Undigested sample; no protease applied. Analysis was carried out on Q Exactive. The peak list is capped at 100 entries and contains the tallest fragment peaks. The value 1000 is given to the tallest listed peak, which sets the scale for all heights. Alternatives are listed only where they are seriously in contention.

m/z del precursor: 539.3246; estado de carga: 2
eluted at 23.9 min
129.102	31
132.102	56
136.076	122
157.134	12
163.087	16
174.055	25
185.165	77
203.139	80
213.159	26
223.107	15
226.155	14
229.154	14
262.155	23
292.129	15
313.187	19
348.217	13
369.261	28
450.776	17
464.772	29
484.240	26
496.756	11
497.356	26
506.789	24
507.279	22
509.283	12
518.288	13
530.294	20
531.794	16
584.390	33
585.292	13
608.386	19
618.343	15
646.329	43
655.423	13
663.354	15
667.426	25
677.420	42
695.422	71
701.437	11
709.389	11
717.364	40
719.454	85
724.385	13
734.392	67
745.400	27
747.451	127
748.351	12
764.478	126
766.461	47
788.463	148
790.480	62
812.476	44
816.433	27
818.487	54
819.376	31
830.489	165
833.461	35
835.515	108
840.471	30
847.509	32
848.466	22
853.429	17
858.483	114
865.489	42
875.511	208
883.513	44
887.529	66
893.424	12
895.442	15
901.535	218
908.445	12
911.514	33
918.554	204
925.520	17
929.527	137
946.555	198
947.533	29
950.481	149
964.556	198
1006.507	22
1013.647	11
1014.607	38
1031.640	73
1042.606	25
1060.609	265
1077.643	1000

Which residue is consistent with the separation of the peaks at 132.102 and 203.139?
The gap is 71.037, which matches alanine (A), residue mass 71.037.

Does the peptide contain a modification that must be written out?
No, none to report.

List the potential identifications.
LVRKSYQAL
Probability: 0.99

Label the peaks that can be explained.
132.10 is y1, 203.14 is y2, 709.39 is y6, 865.49 is y7, 964.56 is y8, 213.16 is b2, 369.26 is b3, 497.36 is b4, 584.39 is b5, 747.45 is b6, 875.51 is b7, 946.56 is b8, 313.19 is y3-H2O, 848.47 is y7-NH3, 947.53 is y8-NH3, 858.48 is b7-NH3, 929.53 is b8-NH3, 464.77 is b8-H2O^2+, 185.17 is a2, 719.45 is a6, 918.55 is a8, 1077.64 is precursor, 136.08 is imm Y
Another precursor seems to contribute: KPEEKTYAL (2+), giving 226.16 is b2, 484.24 is b4, 724.39 is y6, 853.43 is y7, 950.48 is y8